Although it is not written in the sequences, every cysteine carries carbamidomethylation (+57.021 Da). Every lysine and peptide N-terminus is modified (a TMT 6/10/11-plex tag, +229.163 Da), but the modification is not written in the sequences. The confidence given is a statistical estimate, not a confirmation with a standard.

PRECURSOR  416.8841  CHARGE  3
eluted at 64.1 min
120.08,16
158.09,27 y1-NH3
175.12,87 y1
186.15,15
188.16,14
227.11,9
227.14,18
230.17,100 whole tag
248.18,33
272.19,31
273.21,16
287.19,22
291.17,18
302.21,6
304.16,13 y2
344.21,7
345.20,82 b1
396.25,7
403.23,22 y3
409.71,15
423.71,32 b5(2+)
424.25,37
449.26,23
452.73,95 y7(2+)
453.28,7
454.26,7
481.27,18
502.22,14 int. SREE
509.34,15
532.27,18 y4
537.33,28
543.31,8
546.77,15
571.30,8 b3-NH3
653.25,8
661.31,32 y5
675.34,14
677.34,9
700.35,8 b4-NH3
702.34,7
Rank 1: DSREEVER [high]
Monoisotopic mass: 1247.6309 Da
Share of listed intensity explained: 56%
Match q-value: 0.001
Protein match: Guanine nucleotide-binding protein-like 1 (GNL1, P36915)
Location: 88-95
Observed mass: 1247.630 Da
Order taken from the database: S2-R3

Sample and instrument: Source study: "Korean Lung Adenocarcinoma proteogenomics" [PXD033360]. The sample comes from Homo sapiens. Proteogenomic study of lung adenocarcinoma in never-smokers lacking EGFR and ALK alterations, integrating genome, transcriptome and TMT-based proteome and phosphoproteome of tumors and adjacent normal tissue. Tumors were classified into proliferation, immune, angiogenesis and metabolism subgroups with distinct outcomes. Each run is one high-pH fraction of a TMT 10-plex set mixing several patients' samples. Sample details: material: lung tissue; clinical group: never-smoker lung adenocarcinoma without EGFR or ALK alteration; extract: tryptic peptides, high-pH reversed-phase fraction, global proteome; fraction: 15. Digested with trypsin. Which instrument and fragmentation? Q Exactive and HCD.